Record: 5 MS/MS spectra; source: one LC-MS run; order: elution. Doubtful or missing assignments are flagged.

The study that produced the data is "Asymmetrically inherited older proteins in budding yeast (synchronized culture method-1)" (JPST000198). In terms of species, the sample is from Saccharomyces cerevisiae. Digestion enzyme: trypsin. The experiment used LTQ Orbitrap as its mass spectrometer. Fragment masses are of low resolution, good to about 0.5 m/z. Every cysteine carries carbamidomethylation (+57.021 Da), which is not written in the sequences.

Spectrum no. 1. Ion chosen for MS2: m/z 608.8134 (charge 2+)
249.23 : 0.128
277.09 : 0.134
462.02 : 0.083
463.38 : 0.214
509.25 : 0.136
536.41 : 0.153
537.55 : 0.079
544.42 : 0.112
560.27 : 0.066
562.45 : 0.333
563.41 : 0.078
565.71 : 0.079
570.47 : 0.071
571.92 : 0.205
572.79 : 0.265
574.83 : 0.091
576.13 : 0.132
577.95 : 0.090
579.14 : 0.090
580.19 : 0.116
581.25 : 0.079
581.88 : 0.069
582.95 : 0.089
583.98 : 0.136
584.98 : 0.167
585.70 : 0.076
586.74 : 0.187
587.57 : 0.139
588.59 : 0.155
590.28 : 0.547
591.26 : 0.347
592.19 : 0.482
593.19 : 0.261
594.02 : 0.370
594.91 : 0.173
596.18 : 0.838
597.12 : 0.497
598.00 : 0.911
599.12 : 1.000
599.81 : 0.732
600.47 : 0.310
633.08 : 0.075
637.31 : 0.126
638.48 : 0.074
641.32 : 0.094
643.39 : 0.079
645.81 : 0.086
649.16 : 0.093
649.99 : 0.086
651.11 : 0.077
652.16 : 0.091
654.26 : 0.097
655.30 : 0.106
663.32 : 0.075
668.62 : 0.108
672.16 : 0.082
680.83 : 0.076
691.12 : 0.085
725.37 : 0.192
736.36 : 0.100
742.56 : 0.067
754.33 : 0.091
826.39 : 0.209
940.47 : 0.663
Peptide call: YLNTYVTQSK, 99%
PTMs: none
Monoisotopic mass: 1215.6136 Da
Intensity explained: 24%
Protein: E3 ubiquitin-protein ligase UBR1 (UBR1, P19812)
What each peak is: precursor-H2O 2+ = 599.81, y8 = 940.47, y5 = 562.45, y4 = 463.38, y7 = 826.39, y6 = 725.37, b2 = 277.09, a2 = 249.23, b5-H2O = 637.31, b5 = 655.30, b6-H2O = 736.36, b6 = 754.33, y5 isotope = 563.41

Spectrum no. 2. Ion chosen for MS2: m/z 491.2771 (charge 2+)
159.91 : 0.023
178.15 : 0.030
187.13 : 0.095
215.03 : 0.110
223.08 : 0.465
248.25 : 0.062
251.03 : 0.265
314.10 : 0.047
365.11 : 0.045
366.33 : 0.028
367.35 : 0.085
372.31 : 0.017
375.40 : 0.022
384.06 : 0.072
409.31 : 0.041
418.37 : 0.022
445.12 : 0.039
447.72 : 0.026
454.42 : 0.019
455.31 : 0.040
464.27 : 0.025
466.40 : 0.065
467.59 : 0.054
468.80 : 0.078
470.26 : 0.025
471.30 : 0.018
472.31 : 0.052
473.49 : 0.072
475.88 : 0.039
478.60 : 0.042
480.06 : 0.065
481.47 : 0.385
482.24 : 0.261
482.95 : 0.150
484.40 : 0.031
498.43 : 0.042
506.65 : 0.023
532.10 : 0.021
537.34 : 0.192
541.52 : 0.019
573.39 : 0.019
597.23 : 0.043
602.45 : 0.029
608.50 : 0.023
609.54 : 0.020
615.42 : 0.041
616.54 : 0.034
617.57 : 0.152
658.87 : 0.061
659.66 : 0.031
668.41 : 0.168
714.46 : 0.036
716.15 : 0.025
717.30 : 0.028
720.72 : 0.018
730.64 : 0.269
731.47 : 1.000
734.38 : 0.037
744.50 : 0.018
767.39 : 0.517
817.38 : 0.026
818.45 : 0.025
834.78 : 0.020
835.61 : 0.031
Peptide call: none found

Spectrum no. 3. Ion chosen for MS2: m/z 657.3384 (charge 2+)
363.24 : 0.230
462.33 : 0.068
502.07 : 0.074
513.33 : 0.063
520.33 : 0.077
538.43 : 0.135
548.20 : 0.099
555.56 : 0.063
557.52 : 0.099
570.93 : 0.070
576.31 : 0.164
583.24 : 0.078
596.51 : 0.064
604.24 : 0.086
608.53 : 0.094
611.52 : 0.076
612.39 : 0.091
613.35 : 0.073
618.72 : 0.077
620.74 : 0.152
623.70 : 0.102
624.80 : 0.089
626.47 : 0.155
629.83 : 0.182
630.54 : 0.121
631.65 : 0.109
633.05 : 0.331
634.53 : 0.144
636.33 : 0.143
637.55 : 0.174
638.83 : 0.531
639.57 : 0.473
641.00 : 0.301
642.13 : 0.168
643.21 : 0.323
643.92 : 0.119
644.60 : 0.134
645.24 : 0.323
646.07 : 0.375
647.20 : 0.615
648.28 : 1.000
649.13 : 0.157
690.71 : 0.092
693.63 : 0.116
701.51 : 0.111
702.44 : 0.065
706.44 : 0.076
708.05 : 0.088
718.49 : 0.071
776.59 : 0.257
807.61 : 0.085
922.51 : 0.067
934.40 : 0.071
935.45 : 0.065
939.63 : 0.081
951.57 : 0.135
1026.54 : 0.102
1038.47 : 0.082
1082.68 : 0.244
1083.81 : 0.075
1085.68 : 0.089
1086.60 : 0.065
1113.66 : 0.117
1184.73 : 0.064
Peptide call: SLSSYLSNVSTR, 99%
PTMs: none
Monoisotopic mass: 1312.6623 Da
Intensity explained: 26%
Protein: Protein HOS4 (HOS4, P40480)
What each peak is: precursor-H2O 2+ = 648.28, y7 = 776.59, y3 = 363.24, y5 = 576.31, b9 = 951.57, b5 = 538.43, y10 = 1113.66, y9 = 1026.54, y10 2+ = 557.52, b10 = 1038.47, y8 = 939.63, b5-H2O = 520.33, b9-NH3 = 934.40, y4 = 462.33, y8-NH3 = 922.51

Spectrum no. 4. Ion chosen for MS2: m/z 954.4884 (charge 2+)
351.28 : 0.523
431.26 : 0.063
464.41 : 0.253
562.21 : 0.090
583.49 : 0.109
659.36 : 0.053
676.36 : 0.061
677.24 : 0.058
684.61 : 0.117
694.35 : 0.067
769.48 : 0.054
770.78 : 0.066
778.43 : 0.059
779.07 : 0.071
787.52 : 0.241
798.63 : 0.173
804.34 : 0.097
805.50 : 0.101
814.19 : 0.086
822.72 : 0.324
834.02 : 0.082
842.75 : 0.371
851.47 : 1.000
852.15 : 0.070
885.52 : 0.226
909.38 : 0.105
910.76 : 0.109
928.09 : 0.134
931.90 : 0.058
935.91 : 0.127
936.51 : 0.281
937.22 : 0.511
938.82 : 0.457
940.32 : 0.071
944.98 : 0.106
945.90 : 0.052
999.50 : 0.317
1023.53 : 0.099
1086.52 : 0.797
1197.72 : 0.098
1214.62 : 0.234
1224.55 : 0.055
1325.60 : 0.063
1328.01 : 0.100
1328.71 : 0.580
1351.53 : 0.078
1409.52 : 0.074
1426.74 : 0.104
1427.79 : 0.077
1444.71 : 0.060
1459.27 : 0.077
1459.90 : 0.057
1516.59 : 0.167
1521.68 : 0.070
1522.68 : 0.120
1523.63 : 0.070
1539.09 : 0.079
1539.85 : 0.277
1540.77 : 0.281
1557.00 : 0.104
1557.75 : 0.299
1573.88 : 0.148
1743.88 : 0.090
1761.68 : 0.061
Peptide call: unknown

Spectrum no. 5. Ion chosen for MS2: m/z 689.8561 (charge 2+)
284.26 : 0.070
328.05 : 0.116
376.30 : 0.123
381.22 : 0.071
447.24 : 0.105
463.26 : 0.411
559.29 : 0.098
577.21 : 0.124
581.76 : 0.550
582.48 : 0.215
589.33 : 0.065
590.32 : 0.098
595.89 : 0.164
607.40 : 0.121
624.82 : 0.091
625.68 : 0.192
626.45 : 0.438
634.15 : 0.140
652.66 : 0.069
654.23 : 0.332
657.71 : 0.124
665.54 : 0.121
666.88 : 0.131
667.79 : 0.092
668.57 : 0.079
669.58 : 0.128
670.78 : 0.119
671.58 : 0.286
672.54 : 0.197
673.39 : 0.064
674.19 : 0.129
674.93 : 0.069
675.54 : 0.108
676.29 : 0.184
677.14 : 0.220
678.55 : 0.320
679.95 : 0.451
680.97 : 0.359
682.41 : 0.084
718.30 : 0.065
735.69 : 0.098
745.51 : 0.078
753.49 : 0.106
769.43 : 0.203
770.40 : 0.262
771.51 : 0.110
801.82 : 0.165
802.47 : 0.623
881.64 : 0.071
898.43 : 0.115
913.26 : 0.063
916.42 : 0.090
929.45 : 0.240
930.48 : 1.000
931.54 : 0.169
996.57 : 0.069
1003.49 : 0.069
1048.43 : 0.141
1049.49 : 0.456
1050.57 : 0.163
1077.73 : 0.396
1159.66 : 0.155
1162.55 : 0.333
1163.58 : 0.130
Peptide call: not identified